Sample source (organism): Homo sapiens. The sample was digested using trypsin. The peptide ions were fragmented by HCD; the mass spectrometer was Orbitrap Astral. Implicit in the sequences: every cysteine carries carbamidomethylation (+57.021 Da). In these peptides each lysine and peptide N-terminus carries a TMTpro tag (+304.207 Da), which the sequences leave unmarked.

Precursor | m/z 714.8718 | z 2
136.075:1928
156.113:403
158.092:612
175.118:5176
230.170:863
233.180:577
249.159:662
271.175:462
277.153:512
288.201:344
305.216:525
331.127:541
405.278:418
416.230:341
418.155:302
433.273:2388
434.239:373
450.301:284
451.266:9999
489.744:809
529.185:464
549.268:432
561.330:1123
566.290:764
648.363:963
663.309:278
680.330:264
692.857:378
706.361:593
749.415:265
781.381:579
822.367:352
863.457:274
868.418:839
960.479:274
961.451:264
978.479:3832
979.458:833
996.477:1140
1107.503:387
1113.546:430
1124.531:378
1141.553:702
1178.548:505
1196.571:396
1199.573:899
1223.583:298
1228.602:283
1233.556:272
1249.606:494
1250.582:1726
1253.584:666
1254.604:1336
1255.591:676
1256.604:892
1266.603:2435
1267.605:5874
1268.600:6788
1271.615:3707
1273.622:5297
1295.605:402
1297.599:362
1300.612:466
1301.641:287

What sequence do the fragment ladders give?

Precursor m/z 714.8718 at 2+ works out to 1427.729 Da neutral mass.

The y series is read from the C-terminus and starts from water plus a proton (19.018):
y1 175.118: +156.100 = R
y2 288.201: +113.083 = L/I
y3 451.266: +163.065 = Y
y4 566.290: +115.024 = D
y5 680.330: +114.040 = N
y6 781.381: +101.051 = T
y7 868.418: +87.037 = S
y8 996.477: +128.059 = Q
End of the y ladder to MH+: 432.26 = Q with the terminal +304.21

b series (read from the N-terminus; start 1.007, a proton):
b1 433.273: +432.266 = Q with the terminal +304.21
b2 561.330: +128.057 = Q
b3 648.363: +87.033 = S
b4 749.415: +101.052 = T
b5 863.457: +114.042 = N
b6 978.479: +115.022 = D
b7 1141.553: +163.074 = Y
Delta mass, final b ion to full peptide (MH+ minus water): 269.17 = a gap that could be L/I + R

The matched peptide is QQSTNDYIR, calculated mass 1427.733 Da. These steps cannot tell L from I.

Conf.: 99%
Labelled peaks: 136.08 (imm Y), 158.09 (y1-NH3), 175.12 (y1), 249.16 (int(YI-CO)), 271.18 (y2-NH3), 277.15 (int(YI)), 288.20 (y2), 305.22 (tag ion), 331.13 (int(TND)), 405.28 (a1), 418.16 (int(STND)), 433.27 (b1), 434.24 (y3-NH3), 451.27 (y3), 489.74 (y8-H2O(2+)), 549.27 (y4-NH3), 561.33 (b2), 566.29 (y4), 648.36 (b3), 663.31 (y5-NH3), 680.33 (y5), 706.36 (precursor-NH3(2+)), 749.42 (b4), 781.38 (y6), 863.46 (b5), 868.42 (y7), 960.48 (b6-H2O), 961.45 (b6-NH3), 978.48 (b6), 979.46 (y8-NH3), 996.48 (y8), 1113.55 (a7), 1124.53 (b7-NH3), 1141.55 (b7), 1254.60 (b8)